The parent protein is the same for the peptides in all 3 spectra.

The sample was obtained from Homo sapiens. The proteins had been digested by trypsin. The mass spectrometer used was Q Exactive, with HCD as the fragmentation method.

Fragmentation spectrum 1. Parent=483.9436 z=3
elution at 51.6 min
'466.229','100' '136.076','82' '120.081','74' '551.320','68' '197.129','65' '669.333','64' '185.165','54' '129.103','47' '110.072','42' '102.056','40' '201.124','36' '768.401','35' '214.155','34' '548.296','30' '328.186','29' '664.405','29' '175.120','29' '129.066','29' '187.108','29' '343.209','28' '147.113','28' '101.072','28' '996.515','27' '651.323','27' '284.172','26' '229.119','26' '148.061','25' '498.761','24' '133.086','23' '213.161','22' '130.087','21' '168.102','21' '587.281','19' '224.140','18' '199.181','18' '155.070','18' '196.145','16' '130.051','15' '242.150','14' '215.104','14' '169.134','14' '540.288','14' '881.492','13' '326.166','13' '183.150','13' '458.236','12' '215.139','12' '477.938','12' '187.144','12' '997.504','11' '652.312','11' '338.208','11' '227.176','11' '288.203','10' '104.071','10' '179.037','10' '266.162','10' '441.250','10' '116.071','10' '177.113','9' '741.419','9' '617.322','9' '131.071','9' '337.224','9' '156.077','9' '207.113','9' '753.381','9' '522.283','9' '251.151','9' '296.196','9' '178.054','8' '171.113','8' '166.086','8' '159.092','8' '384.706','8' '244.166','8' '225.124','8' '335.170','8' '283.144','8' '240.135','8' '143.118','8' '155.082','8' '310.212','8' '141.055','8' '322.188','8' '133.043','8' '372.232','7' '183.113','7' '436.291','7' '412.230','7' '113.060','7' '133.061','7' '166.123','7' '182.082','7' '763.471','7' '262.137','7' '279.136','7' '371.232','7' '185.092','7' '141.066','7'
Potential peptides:
- QIIVDLVEQQHK 99%
Annotated peaks:
  101.072 a1
  102.056 imm E
  110.072 imm H
  129.103 y1-H2O
  130.087 y1-NH3
  147.113 y1
  214.155 a2
  224.140 b2-H2O
  225.124 b2-NH3
  242.150 b2
  262.137 y4-NH3²⁺
  266.162 y2-H2O
  284.172 y2
  326.166 y5-H2O²⁺
  328.186 int IVD
  335.170 y5²⁺
  337.224 b3-H2O
  338.208 b3-NH3
  384.706 y6²⁺
  412.230 y3
  436.291 b4-H2O
  441.250 y7²⁺
  477.938 p-H2O³⁺
  498.761 y8²⁺
  522.283 y4-H2O
  540.288 y4
  548.296 y9²⁺
  551.320 b5-H2O
  651.323 y5-H2O
  652.312 y5-NH3
  664.405 b6-H2O
  669.333 y5
  763.471 b7-H2O
  768.401 y6
  881.492 y7
  996.515 y8

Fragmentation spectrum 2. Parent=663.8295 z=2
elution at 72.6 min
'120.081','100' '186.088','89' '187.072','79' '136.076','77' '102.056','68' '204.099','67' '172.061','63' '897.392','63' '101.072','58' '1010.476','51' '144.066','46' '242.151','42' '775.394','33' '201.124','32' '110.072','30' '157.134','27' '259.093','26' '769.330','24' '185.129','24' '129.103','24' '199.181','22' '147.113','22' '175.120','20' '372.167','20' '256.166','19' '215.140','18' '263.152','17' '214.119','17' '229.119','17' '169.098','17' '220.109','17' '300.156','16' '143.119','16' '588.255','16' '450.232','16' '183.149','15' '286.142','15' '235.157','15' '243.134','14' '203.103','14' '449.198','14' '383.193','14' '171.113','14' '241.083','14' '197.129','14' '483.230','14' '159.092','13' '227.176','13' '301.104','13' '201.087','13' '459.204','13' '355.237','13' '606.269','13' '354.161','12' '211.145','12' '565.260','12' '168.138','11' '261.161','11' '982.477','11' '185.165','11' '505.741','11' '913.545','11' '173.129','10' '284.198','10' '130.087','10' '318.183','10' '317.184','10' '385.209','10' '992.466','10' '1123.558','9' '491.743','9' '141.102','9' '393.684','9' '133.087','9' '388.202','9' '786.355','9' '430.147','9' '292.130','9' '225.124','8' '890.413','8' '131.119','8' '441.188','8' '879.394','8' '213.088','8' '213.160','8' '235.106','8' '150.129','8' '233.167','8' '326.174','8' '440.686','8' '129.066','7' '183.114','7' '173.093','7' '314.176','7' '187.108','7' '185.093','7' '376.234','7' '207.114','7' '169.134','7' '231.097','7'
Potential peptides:
- SFHSFYQLLQG 99%
Annotated peaks:
  101.072 imm Q
  110.072 imm H
  120.081 imm F
  136.076 imm Y
  186.088 y2-H2O
  187.072 y2-NH3
  204.099 y2
  207.114 a2
  235.106 b2
  300.156 y3-NH3
  317.184 y3
  355.237 int QLL
  372.167 b3
  440.686 b7-NH3²⁺
  441.188 b4-H2O
  449.198 b7²⁺
  459.204 b4
  505.741 b8²⁺
  588.255 b5-H2O
  606.269 b5
  769.330 b6
  897.392 b7
  982.477 a8
  992.466 b8-H2O
  1010.476 b8
  1123.558 b9

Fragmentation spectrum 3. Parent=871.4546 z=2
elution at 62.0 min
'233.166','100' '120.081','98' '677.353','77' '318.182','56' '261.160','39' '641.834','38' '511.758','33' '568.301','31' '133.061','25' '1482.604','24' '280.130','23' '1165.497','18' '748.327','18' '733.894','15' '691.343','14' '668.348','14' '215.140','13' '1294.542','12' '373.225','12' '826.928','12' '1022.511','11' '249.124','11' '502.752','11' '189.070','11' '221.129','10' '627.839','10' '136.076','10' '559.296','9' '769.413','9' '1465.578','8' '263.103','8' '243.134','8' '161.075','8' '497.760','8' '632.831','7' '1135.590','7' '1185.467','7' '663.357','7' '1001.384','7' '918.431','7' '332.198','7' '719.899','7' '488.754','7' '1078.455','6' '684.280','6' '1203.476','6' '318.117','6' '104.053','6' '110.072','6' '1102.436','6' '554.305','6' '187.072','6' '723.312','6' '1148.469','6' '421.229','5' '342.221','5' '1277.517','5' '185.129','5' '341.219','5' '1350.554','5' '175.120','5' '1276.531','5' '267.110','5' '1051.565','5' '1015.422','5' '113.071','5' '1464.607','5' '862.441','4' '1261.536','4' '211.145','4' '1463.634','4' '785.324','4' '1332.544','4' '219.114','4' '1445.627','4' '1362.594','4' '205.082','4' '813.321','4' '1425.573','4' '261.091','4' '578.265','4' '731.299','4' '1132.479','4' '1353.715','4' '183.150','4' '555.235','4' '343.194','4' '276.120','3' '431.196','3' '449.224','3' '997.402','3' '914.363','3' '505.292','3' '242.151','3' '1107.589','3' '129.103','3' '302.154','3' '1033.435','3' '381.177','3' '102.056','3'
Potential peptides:
- ELYERPPHLFAIADA 99%
Annotated peaks:
  102.056 a1
  110.072 imm H
  120.081 imm F
  136.076 imm Y
  185.129 int AI
  187.072 y2-H2O
  205.082 y2
  215.140 a2
  219.114 int FA
  233.166 int LF-CO
  243.134 b2
  261.160 int LF
  276.120 y3
  332.198 int LFA
  502.752 b8-H2O²⁺
  511.758 b8²⁺
  559.296 b9-H2O²⁺
  568.301 b9²⁺
  632.831 b10-H2O²⁺
  641.834 b10²⁺
  668.348 b11-H2O²⁺
  677.353 b11²⁺
  691.343 b5
  733.894 b12²⁺
  769.413 b13²⁺
  826.928 b14²⁺
  862.441 p-H2O²⁺
  1022.511 b8
  1051.565 y10
  1135.590 b9

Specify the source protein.
Unconventional myosin-Id (MYO1D, O94832).

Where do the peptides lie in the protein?
ELYERPPHLFAIADA (70-84), SFHSFYQLLQG (200-210), QIIVDLVEQQHK (439-450).

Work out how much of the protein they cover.
38 of 1006 residues covered (4%).